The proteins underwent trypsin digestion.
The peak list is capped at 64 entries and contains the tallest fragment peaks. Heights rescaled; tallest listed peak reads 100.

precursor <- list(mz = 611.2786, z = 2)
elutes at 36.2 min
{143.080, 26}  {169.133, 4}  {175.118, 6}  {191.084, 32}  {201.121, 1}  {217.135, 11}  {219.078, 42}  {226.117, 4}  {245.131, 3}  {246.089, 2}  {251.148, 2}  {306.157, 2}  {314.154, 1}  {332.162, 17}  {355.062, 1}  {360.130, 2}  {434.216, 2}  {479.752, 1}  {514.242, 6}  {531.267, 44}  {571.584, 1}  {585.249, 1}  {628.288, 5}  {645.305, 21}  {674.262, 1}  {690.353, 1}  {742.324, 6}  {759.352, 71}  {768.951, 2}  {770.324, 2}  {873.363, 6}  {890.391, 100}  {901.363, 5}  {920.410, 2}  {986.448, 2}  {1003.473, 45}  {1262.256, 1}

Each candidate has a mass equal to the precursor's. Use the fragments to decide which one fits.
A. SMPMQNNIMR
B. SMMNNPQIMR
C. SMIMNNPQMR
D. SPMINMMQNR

C. Matching the b and y ions to the spectrum gives 4 for A, 4 for B, 10 for C and 1 for D.

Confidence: 0.99
Labelled peaks: {"y1+": 175.118, "a2+": 191.084, "internal MI-CO": 217.135, "b2+": 219.078, "internal PQ": 226.117, "internal MI": 245.131, "internal MN": 246.089, "y2+": 306.157, "b3-H2O+": 314.154, "b3+": 332.162, "internal MNN": 360.130, "y3+": 434.216, "y4-NH3+": 514.242, "y4+": 531.267, "y5-NH3+": 628.288, "y5+": 645.305, "b6-NH3+": 674.262, "y6-NH3+": 742.324, "y6+": 759.352, "b7-H2O+": 770.324, "y7-NH3+": 873.363, "y7+": 890.391, "y8-NH3+": 986.448, "y8+": 1003.473}